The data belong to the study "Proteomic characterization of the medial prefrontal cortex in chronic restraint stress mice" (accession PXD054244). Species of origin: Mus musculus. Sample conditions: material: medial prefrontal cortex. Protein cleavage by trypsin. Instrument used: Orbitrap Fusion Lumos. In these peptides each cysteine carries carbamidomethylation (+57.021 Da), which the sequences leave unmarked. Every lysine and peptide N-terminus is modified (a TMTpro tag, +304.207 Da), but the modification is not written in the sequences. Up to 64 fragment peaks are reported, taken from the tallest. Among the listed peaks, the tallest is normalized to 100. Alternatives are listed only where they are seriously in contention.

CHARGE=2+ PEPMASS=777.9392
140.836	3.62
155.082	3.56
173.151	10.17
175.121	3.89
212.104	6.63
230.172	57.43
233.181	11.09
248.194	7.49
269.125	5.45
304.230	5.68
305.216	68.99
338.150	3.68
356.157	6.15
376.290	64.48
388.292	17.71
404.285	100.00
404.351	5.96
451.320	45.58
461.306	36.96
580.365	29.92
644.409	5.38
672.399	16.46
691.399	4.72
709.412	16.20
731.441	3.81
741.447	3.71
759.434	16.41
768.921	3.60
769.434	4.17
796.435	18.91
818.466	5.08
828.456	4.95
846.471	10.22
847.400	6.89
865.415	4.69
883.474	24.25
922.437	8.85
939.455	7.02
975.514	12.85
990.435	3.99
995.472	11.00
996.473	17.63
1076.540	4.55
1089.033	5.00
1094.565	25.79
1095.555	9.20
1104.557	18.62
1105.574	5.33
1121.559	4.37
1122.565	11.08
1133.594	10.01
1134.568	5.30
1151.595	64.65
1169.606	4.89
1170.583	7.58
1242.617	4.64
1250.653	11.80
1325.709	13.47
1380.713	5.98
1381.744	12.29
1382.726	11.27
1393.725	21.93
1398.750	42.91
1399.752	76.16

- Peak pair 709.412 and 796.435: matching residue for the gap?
  A gap of 87.023 fits serine (S), residue mass 87.032.

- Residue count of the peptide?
  It contains 9 residues.

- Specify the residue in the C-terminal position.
  Lysine (K)

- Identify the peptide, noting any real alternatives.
  VGPNSSEEK, probability 99%

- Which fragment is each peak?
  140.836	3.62 none
155.082	3.56 int. GP
173.151	10.17 none
175.121	3.89 none
212.104	6.63 int. PN
230.172	57.43 none
233.181	11.09 none
248.194	7.49 none
269.125	5.45 int. GPN
304.230	5.68 none
305.216	68.99 cleaved tag
338.150	3.68 none
356.157	6.15 int. GPNS
376.290	64.48 a1
388.292	17.71 none
404.285	100.00 b1
404.351	5.96 none
451.320	45.58 y1
461.306	36.96 b2
580.365	29.92 y2
644.409	5.38 a4
672.399	16.46 b4
691.399	4.72 y3-18
709.412	16.20 y3
731.441	3.81 a5
741.447	3.71 none
759.434	16.41 b5
768.921	3.60 precursor-18^2+
769.434	4.17 precursor-17^2+
796.435	18.91 y4
818.466	5.08 none
828.456	4.95 b6-18
846.471	10.22 b6
847.400	6.89 none
865.415	4.69 none
883.474	24.25 y5
922.437	8.85 none
939.455	7.02 none
975.514	12.85 b7
990.435	3.99 none
995.472	11.00 none
996.473	17.63 none
1076.540	4.55 none
1089.033	5.00 none
1094.565	25.79 y7
1095.555	9.20 none
1104.557	18.62 b8
1105.574	5.33 none
1121.559	4.37 none
1122.565	11.08 none
1133.594	10.01 y8-18
1134.568	5.30 y8-17
1151.595	64.65 y8
1169.606	4.89 none
1170.583	7.58 none
1242.617	4.64 none
1250.653	11.80 none
1325.709	13.47 none
1380.713	5.98 none
1381.744	12.29 none
1382.726	11.27 none
1393.725	21.93 none
1398.750	42.91 none
1399.752	76.16 none

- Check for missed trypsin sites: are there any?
  None were missed.

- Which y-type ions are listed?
  y1, y2, y3, y4, y5, y7 and y8.